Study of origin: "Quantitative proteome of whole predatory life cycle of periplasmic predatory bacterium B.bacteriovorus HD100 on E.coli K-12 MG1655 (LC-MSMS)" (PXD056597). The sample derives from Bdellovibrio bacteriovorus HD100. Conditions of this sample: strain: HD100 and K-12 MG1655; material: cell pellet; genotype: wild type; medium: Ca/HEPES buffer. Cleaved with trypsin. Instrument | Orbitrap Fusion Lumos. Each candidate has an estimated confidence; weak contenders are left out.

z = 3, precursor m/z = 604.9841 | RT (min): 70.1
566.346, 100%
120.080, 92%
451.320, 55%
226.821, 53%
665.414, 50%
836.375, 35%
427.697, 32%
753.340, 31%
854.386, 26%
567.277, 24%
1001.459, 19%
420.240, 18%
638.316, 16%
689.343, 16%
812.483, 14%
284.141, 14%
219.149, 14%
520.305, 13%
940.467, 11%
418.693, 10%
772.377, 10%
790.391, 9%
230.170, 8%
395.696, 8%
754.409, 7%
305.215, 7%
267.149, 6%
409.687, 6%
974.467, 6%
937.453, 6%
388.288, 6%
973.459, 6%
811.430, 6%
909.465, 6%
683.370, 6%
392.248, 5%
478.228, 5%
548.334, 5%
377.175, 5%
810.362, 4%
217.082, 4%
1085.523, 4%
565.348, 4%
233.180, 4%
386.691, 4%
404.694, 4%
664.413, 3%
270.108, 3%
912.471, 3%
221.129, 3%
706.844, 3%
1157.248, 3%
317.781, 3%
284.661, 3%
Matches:
- [+304.2071]-DM[+15.9949]ADTFFVDK[+304.2071]: 0.99
PTMs: a TMTpro tag on the N-terminus, oxidation on M2 and a TMTpro tag on K10
Molecular formula: C69[13C]14H127N13[15N]4O25S
Calculated mass: 1811.9261 Da
Share of listed intensity explained: 66%
Bond coverage: 9 of 9
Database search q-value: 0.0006
Protein: Phenylalanine--tRNA ligase alpha subunit (pheS, Q6MMJ2)
Position in protein: 155-164
Species: Bdellovibrio bacteriovorus
Residues the ladder does not order: none
Fragment annotation:
566.346, 100% y2+
120.080, 92% immonium F
451.320, 55% y1+
226.821, 53% ?
665.414, 50% y3+
836.375, 35% b5-H2O+
427.697, 32% ?
753.340, 31% b4+
854.386, 26% b5+
567.277, 24% b2+
1001.459, 19% b6+
420.240, 18% b1+
638.316, 16% b3+
689.343, 16% b4-CH4SO+
812.483, 14% y4+
284.141, 14% ?
219.149, 14% ?
520.305, 13% ?
940.467, 11% ?
418.693, 10% ?
772.377, 10% ?
790.391, 9% b5-CH4SO+
230.170, 8% ?
395.696, 8% ?
754.409, 7% ?
305.215, 7% whole tag
267.149, 6% ?
409.687, 6% ?
974.467, 6% a6+ 13C
937.453, 6% b6-CH4SO+
388.288, 6% ?
973.459, 6% a6+
811.430, 6% ?
909.465, 6% ?
683.370, 6% ?
392.248, 5% a1+
478.228, 5% ?
548.334, 5% y2-H2O+
377.175, 5% ?
810.362, 4% ?
217.082, 4% int DT
1085.523, 4% ?
565.348, 4% ?
233.180, 4% ?
386.691, 4% ?
404.694, 4% ?
664.413, 3% ?
270.108, 3% ?
912.471, 3% ?
221.129, 3% ?
706.844, 3% ?
1157.248, 3% ?
317.781, 3% ?
284.661, 3% ?